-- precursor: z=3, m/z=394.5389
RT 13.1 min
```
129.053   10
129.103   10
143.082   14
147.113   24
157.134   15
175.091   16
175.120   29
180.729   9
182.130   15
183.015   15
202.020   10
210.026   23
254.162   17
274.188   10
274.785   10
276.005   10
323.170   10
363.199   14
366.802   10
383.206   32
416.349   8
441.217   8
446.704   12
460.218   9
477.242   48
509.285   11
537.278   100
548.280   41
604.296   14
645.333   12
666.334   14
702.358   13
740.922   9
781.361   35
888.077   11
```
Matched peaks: b5 537.278 | y4 477.242 | y5 548.280 | b3 383.206 | y1 175.120 | b2 254.162 | y3 363.199 | y7 702.358 | y6 645.333 | a5 509.285 | y6^2 323.170 | y4-17 460.218
Possible sequences:
1. RPEPGPANTSR (0.99)
Modifications: none | Formula: C48H80N18O17 | Calculated mass: 1180.5949 Da | Error: -0.0 ppm | Matched intensity: 52% | Bonds covered: 8 of 10 | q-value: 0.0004 | Protein match: FAD-binding domain-containing protein (CHLRE_03g153900v5, A0A2K3DVX0) | Taxon: Chlamydomonas reinhardtii | Observed mass: 1180.595 Da | Order not fixed by the main ion series: R1-P2, T9-S10

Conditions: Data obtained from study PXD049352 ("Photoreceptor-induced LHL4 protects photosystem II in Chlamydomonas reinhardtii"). Sampled organism(s): Chlamydomonas reinhardtii. The protease here was trypsin. The spectra were recorded on Orbitrap Exploris 480.